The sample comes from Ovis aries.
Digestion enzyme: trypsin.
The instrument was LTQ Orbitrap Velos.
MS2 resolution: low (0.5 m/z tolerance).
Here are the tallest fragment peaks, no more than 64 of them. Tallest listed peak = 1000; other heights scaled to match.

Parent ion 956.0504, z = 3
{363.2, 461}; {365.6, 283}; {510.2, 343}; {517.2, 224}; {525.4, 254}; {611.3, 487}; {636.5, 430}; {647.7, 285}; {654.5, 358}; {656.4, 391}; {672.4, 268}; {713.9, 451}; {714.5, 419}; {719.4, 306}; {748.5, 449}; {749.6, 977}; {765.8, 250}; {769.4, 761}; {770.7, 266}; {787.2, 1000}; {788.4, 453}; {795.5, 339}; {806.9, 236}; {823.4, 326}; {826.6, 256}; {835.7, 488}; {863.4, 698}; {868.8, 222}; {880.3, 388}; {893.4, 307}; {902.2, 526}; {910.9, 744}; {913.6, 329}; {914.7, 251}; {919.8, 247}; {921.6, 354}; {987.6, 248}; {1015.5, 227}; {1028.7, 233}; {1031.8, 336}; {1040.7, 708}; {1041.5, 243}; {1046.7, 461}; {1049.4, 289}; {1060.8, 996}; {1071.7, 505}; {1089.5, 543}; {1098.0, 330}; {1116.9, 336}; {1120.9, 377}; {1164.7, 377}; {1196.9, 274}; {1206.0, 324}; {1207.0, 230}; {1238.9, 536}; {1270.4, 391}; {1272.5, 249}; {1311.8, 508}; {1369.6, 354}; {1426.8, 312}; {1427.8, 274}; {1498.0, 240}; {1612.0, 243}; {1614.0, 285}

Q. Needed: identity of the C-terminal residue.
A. R = arginine.

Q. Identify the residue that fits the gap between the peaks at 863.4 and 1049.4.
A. The gap equals 186.0 and corresponds to tryptophan (W), which has a residue mass of 186.1.

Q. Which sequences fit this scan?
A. EVVKSEDGSDC[+47.9847]GDADFDWDHTFSTR
Confidence in the match: 90%

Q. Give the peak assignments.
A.
363.2,y3
510.2,y4
611.3,y5
748.5,y6
863.4,y7
1049.4,y8
1164.7,y9
1311.8,y10
656.4,y10++
1426.8,y11
749.6,y12++
806.9,y13++
910.9,y15++
1040.7,y18++
1098.0,y19++
1206.0,y21++
1270.4,y22++
880.3,y23+++
672.4,b6
1046.7,b10
1196.9,y21-H2O++
654.5,b6-H2O
525.4,b5-H2O or y8++
826.6,y14-H2O++ or b8-H2O
835.7,y14++ or b22+++
1427.8,y11 13C

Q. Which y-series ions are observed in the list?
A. y3, y4, y5, y6, y7, y8, y9, y10, y11, y12, y13, y15, y18, y19, y21, y22 and y23.

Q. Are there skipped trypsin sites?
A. No cut occurred after K4, so the count is 1.